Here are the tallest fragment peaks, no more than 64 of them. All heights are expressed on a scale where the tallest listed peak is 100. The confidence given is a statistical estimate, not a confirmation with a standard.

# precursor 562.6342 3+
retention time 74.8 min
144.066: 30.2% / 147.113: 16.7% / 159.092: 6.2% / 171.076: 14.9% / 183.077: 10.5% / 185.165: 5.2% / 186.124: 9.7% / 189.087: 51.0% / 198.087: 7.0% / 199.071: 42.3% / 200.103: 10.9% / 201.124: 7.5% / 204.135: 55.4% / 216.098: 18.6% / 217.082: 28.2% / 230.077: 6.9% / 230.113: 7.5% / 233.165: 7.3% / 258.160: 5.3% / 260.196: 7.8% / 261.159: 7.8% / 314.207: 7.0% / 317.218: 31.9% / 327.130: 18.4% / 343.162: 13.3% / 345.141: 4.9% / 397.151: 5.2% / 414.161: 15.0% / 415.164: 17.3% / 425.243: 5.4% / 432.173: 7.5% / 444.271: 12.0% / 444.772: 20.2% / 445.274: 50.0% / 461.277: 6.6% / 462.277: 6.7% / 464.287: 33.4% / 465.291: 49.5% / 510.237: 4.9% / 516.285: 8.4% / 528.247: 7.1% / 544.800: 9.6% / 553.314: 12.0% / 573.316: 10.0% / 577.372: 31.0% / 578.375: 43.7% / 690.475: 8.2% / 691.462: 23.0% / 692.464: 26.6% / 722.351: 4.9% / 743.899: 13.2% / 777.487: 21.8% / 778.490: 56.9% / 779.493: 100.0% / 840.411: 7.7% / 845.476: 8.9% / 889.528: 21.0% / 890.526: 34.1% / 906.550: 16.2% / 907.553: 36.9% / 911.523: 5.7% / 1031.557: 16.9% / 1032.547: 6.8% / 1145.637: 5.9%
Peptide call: AQNDLIWNVKDELK (90%)
Calculated mass: 1684.8784 Da | Precursor error: +1.4 ppm | Bond coverage: 5 of 13 | Measured neutral mass: 1684.881 Da | Residues whose order the peaks leave open: A1-Q2, N3-I6, N8-E12
What each peak is: {"y1 +K": 147.113, "y2 +L": 260.196, "y7": 845.476, "y8 +W": 1031.557, "y8(2+)": 516.285, "y12(2+)": 743.899, "b2 +AQ": 200.103, "b2-NH3": 183.077, "immonium W": 159.092}
Another precursor seems to contribute: DTQSIIFLGK (2+, m/z 561.31): y2 204.135, b2 217.082, y3 317.218, b3 345.141, b4 432.173, y4 464.287, y5 577.372, y7 777.487

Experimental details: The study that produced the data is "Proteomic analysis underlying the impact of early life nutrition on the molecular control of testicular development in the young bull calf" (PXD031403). Sample source (organism): Bos taurus. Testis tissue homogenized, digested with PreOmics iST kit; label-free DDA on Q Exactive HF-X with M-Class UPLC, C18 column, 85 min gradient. Experimental condition: material: testes parenchyma. enzyme=trypsin. Fragmentation was done with HCD.